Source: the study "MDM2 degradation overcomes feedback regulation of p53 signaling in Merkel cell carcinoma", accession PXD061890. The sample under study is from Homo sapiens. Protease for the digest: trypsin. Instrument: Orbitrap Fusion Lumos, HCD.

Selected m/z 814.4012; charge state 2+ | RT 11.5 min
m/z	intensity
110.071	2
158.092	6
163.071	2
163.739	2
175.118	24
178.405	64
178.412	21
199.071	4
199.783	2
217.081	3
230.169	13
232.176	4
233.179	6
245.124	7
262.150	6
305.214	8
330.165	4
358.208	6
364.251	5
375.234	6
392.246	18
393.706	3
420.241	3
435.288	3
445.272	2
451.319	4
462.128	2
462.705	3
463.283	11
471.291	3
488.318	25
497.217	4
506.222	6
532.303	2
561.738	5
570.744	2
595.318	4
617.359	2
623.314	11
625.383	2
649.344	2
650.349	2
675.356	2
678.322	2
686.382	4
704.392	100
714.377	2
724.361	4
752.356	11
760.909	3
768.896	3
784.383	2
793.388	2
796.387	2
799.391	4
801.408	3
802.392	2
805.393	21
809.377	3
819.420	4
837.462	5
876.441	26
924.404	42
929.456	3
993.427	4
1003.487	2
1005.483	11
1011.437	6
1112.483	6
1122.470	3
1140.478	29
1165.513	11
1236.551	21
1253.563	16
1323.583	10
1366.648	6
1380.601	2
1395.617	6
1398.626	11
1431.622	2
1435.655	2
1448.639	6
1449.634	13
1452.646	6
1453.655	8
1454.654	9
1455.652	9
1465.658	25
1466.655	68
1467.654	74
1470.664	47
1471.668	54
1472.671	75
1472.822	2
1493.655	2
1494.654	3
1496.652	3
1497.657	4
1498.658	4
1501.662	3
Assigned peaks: 158.092 y1-NH3, 175.118 y1, 199.071 int. SE-H2O, 217.081 int. SE, 245.124 y2-NH3, 262.150 y2, 305.214 tag ion, 330.165 int. SEL, 358.208 y3-NH3, 364.251 a1, 375.234 y3, 392.246 b1, 435.288 a2, 445.272 b2-H2O, 462.128 int. C[+57.0215]EGD, 463.283 b2, 471.291 y4-NH3, 488.318 y4, 595.318 a3, 617.359 y5, 623.314 b3, 686.382 y6-H2O, 704.392 y6, 724.361 a4, 752.356 b4, 801.408 y7-H2O, 802.392 y7-NH3, 805.393 p-H2O++, 809.377 b5, 819.420 y7, 876.441 y8, 924.404 b6, 993.427 b7-H2O, 1005.483 y9, 1011.437 b7, 1112.483 a8, 1122.470 b8-H2O, 1140.478 b8, 1165.513 y10, 1236.551 y11, 1253.563 b9, 1366.648 b10, 1435.655 b11-H2O
Peptide matches:
* [+304.2071]-SAC[+57.0215]EGDSELLSR (0.99)
Mods: a TMTpro tag on the N-terminus and carbamidomethylation on C3 | Calculated monoisotopic mass: 1626.7844 Da | Precursor mass error: +2.1 ppm | Share of listed intensity explained: 44% | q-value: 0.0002 | Source protein: Krev interaction trapped protein 1 (KRIT1, O00522) | Location: 295-306 | Protein's organism: Homo sapiens